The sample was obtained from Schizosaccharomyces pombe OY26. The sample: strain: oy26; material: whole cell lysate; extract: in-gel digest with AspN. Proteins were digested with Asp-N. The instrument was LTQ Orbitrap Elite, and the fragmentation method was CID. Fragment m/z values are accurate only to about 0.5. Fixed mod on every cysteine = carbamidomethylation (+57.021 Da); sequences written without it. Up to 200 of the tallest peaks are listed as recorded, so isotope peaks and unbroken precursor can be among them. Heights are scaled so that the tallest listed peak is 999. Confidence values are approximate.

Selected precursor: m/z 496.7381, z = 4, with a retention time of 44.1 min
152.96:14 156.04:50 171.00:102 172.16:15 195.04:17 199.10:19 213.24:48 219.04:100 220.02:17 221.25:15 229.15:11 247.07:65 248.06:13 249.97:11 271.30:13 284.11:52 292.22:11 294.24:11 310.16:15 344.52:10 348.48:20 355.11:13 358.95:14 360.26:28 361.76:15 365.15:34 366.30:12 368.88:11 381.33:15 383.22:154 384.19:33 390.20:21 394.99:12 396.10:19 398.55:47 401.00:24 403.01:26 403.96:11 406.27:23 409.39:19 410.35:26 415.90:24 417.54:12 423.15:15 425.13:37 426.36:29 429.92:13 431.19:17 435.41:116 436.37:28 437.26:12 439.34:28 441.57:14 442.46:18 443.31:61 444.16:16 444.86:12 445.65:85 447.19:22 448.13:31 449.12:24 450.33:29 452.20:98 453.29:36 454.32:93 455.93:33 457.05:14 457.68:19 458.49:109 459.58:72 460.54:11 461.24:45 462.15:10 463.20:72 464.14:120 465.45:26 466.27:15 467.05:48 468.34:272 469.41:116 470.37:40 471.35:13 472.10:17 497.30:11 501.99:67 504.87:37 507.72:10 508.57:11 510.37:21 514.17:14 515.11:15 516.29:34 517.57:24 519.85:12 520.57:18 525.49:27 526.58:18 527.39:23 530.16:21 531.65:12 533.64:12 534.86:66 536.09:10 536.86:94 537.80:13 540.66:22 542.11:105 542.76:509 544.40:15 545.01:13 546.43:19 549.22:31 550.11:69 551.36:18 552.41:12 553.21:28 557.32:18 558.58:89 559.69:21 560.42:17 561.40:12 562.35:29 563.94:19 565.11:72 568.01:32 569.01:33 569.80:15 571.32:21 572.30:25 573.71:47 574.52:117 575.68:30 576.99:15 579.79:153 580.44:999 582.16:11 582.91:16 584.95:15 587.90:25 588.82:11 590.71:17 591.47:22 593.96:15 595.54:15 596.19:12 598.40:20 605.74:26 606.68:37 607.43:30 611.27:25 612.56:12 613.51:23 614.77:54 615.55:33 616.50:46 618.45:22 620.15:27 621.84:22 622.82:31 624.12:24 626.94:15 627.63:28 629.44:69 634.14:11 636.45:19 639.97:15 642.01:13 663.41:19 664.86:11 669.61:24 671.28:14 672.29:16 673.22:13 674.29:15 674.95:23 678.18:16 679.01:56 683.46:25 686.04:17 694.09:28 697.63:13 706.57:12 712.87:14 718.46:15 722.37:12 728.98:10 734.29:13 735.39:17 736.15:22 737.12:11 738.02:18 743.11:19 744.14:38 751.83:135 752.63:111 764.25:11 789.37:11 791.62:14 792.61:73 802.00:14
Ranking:
  DMILRCCKSNSHVVAGH, probability 0.99
Monoisotopic mass: 1982.9237 Da | Precursor error: -0.2 ppm | Intensity explained: 30% | Bonds covered: 8 of 16 | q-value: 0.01 | From protein: Cystathionine beta-lyase (str3, O94350) | Protein positions: 84-100 | Taxon: Schizosaccharomyces pombe | Neutral mass: 1982.923 Da | Residues the ladder does not order: D1-M2, L4-R5, C6-K8, S9-H12, A15-G16
Ion assignments: 156.04 -> y1, 219.04 -> a2, 247.07 -> b2, 284.11 -> y3, 383.22 -> y4, 384.19 -> y4 iso1, 454.32 -> y9 2+, 464.14 -> y5-H2O, 542.76 -> y14 3+, 580.44 -> y15 3+, 629.44 -> b5, 751.83 -> b12 2+